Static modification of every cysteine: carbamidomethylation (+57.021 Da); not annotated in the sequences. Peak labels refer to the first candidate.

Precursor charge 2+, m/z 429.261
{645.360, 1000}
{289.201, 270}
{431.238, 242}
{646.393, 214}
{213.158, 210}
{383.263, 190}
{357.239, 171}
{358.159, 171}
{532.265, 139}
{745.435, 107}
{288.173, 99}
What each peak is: {"213.158": "b(2)", "358.159": "int(IED)", "532.265": "y(4)", "645.360": "y(5)"}
Peptide candidates:
* LVIEDIR (moderate, 80%)
* LVLEDLR (very weak, 5%)
I/L variants: identical fragment masses.

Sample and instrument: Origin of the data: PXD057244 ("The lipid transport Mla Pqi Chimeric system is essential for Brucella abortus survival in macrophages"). The sample analysed here came from Brucella abortus. Experimental condition: material: cell lysate; extract: Strep-tag affinity pull-down of MpcA (MagStrep XT beads). Digestion protease: trypsin. Instrument used: timsTOF Pro.